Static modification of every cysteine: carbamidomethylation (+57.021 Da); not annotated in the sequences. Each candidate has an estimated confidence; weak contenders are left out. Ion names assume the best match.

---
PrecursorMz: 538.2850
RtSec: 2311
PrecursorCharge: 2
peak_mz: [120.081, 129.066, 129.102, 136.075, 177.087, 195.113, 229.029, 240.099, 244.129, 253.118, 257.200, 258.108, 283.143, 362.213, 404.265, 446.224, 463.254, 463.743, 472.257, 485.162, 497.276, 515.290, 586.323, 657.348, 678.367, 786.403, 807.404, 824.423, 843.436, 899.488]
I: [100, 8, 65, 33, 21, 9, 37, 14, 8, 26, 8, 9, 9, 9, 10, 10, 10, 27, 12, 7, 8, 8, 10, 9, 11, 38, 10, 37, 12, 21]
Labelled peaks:
177.09 → y2
515.29 → b5
586.32 → b6
657.35 → b7
786.40 → b8
899.49 → b9
497.28 → b5-H2O
Likeliest peptide: KSVEAAAELSA, probability 99%
PTMs: none | Elemental formula: C45H78N12O18 | Cleavages seen: 5 of 10 | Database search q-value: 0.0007 | Protein's organism: Homo sapiens | Observed mass: 1074.555 Da | Stretches of unproven order: K1-A5, S10-A11

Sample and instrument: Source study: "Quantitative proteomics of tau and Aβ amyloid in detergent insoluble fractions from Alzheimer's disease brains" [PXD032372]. Organism of origin: Homo sapiens. Experimental condition: material: frontal cortex; clinical group: Alzheimer's disease. The protein sample was treated with Lys-N for digestion. The spectra come from Orbitrap Eclipse, and fragmentation was by HCD.